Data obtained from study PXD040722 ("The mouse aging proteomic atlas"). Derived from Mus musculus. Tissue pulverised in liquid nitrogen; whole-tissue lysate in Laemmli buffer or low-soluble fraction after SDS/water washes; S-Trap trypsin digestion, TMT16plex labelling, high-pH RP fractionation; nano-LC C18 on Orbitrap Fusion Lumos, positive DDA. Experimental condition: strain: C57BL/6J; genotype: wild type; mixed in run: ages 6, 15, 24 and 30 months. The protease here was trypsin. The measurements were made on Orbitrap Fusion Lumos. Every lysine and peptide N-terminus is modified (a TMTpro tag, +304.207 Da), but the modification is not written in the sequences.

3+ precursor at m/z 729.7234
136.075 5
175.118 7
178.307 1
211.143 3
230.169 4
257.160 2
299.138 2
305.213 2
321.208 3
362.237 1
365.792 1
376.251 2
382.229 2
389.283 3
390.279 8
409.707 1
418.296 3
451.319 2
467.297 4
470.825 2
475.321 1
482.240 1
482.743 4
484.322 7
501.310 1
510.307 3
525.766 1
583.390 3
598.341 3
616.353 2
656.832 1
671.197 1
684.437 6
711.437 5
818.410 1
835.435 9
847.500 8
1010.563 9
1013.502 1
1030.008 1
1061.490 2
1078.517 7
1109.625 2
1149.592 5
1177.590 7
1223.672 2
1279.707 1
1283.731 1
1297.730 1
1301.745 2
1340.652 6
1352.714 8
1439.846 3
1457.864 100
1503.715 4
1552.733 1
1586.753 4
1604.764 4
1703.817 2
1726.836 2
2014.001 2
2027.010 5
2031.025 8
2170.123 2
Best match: RGW(ox)DENVYYTVPLVR
Estimated confidence: 0.75
Close rivals: other 0.25
What each peak is: 136.075 is imm(Y), 175.118 is y1, 257.160 is y2-NH3, 305.213 is cleaved tag, 409.707 is b4-NH3++, 467.297 is y4-NH3, 482.743 is b5++, 484.322 is y4, 501.310 is b2-NH3, 583.390 is y5, 684.437 is y6, 818.410 is b4-NH3, 835.435 is b4, 847.500 is y7, 1010.563 is y8, 1061.490 is b6-NH3, 1078.517 is b6, 1109.625 is y9, 1149.592 is a7, 1177.590 is b7, 1223.672 is y10, 1340.652 is b8, 1352.714 is y11, 1503.715 is b9, 1586.753 is b10-H2O, 1604.764 is b10, 1703.817 is b11, 1726.836 is y14